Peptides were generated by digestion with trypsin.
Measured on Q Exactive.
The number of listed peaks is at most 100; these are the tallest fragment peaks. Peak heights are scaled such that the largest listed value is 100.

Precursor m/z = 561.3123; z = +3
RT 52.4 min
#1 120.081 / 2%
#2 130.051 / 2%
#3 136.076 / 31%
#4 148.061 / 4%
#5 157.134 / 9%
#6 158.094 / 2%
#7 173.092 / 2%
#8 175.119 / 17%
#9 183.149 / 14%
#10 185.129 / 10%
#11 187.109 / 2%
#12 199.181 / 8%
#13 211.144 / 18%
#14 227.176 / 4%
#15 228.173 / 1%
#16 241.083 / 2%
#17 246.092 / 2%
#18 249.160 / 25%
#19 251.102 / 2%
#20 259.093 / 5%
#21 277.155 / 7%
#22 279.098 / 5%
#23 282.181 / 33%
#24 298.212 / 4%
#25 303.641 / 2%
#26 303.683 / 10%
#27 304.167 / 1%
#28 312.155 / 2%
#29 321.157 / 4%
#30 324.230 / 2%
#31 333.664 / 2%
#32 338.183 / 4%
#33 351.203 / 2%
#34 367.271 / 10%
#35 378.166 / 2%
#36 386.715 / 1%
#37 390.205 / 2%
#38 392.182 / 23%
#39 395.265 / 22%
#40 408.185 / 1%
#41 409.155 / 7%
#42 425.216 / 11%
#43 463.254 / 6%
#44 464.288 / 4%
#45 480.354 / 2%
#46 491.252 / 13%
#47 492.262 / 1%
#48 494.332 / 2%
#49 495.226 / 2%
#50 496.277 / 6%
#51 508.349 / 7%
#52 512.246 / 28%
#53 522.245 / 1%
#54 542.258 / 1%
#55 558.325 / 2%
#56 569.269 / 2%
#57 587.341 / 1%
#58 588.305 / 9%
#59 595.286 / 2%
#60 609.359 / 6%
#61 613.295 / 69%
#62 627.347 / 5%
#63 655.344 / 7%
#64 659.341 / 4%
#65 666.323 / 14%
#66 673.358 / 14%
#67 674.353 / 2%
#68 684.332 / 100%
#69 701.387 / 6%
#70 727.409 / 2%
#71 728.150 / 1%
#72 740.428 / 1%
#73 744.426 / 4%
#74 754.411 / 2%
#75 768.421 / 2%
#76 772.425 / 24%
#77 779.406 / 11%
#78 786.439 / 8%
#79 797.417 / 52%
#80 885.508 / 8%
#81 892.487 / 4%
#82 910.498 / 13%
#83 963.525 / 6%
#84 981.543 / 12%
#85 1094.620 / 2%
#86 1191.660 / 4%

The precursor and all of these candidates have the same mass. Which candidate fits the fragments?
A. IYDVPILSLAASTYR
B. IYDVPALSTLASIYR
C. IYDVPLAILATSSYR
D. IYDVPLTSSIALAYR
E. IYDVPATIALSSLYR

C
b and y ions matched: 10 for A, 11 for B, 17 for C, 10 for D and 9 for E.

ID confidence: 99%
Peak annotations:
136.08,immonium Y
157.13,int. LA-CO
158.09,y1-NH3
173.09,int. AT
175.12,y1
183.15,int. PL-CO
185.13,int. LA
199.18,int. IL-CO
211.14,int. PL
227.18,int. IL
249.16,a2
251.10,int. SY
277.16,b2
279.10,int. YD
282.18,int. PLA
298.21,int. LAI
312.16,int. DVP
321.16,y2-NH3
333.66,y6-H2O^2
338.18,y2
378.17,int. YDV
390.21,y7-H2O^2
392.18,b3
395.27,int. PLAI
408.19,y3-NH3
425.22,y3
463.25,a4
491.25,b4
495.23,y4-NH3
508.35,int. PLAIL
512.25,y4
587.34,y11-H2O^2
588.31,b5
595.29,y5-H2O
613.30,y5
666.32,y6-H2O
684.33,y6
701.39,b6
744.43,a7
754.41,b7-H2O
772.43,b7
779.41,y7-H2O
797.42,y7
885.51,b8
892.49,y8-H2O
910.50,y8
963.53,y9-H2O
981.54,y9
1094.62,y10